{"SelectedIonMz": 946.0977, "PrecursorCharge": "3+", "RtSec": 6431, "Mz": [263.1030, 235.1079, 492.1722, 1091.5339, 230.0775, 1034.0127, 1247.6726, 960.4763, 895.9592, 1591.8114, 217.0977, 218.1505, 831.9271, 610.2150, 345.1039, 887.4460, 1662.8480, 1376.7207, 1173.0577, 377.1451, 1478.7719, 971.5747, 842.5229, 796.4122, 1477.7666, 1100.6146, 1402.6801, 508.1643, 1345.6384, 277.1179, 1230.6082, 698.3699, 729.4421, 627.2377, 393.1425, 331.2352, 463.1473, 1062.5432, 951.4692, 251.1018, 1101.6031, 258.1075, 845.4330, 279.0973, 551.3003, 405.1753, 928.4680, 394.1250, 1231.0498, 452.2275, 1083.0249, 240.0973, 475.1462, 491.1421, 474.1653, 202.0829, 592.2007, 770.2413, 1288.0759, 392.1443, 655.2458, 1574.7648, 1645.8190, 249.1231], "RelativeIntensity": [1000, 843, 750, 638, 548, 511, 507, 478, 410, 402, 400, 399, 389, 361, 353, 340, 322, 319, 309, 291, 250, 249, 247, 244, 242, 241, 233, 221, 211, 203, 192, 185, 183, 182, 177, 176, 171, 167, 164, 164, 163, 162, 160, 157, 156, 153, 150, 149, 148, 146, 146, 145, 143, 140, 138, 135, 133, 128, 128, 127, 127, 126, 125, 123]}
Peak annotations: internal DN-CO = 202.0829, y2 = 218.1505, internal DN = 230.0775, a2 = 235.1079, internal EQ-H2O = 240.0973, internal FE-CO = 249.1231, internal DY-CO = 251.1018, internal EQ = 258.1075, b2 = 263.1030, internal FE = 277.1179, internal DY = 279.0973, y3 = 331.2352, internal DND = 345.1039, b3 = 377.1451, internal DFE = 392.1443, internal NDY = 393.1425, internal DYD = 394.1250, internal FEQ = 405.1753, b4-H2O = 474.1653, b4-NH3 = 475.1462, b4 = 492.1722, y6 = 729.4421, y13^2+ = 796.4122, y14^2+ = 831.9271, y7 = 842.5229, y15-NH3^2+ = 887.4460, y15^2+ = 895.9592, y16-H2O^2+ = 951.4692, y16^2+ = 960.4763, y8 = 971.5747, y17^2+ = 1034.0127, y18-NH3^2+ = 1083.0249, y18^2+ = 1091.5339, y9 = 1100.6146, y19^2+ = 1173.0577, y10 = 1247.6726, y11 = 1376.7207, y12 = 1477.7666, y12 13C = 1478.7719, y13 = 1591.8114, y14-NH3 = 1645.8190, y14 = 1662.8480
Best hit: FDNDYDFEQANTEFEELRNQLAK, 99%
Mods: none; Calculated monoisotopic mass: 2835.2624 Da; Mass error: +3.1 ppm; Intensity explained: 76%; Cleavages seen: 18 of 22; Order taken from the database: F1-D2, R18-Q20, A22-K23

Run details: The sample originates from Bombyx mori. Experimental condition: material: whole animal; time: egg, freshly laid (white); stage: egg. The proteins were cleaved with trypsin. Instrument used: Orbitrap Exploris 480. Fragmentation used: HCD.